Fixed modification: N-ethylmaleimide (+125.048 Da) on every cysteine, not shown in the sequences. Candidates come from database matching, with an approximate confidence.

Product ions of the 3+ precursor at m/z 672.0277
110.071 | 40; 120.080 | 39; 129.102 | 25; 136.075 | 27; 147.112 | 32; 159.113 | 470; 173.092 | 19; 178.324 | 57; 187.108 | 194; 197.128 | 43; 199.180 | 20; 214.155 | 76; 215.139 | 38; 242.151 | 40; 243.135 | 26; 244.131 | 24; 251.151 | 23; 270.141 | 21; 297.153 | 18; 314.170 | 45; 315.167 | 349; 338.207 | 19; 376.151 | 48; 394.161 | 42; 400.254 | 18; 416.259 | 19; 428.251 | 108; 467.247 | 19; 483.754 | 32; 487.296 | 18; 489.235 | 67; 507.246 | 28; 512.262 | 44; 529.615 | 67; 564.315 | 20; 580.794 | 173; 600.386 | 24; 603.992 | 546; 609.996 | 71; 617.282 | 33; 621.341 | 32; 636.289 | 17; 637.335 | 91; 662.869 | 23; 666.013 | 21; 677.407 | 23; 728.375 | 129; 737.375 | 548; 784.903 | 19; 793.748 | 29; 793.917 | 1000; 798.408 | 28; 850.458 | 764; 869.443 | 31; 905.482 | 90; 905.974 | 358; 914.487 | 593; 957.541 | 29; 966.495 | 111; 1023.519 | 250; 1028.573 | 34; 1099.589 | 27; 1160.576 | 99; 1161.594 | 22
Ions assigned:
110.071: Imm-H
129.102: y1-H2O
147.112: y1
159.113: a2
187.108: b2
214.155: int(QI-CO)
215.139: int(LE-CO)
242.151: int(QI)
243.135: int(LE)
251.151: int(LH)
297.153: b3-H2O
314.170: int(LEA)
315.167: b3
400.254: a4
428.251: b4
483.754: y10++
512.262: y11++
564.315: b11-H2O++
580.794: y12++
609.996: y18+++
637.335: y13++
728.375: y15-H2O++
737.375: y15++
793.917: y16++
798.408: y8
850.458: y17++
869.443: y9
905.482: y18-H2O++
905.974: y18-NH3++
914.487: y18++
966.495: y10
1023.519: y11
1160.576: y12
Peptide: SVQILEALHGPALH(+15.99)AGAGEK, more likely than not, 65% or other, less likely, 35%
Observed mass: 2013.061 Da

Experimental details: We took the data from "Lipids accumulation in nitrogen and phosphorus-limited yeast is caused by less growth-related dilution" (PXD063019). The study's record names Yarrowia lipolytica and Rhodotorula toruloides. Recorded for this sample: strain: IFO0880; material: cells; method: label-free data-dependent acquisition, Orbitrap Fusion Lumos. Proteolysis: trypsin. Which fragmentation method? HCD.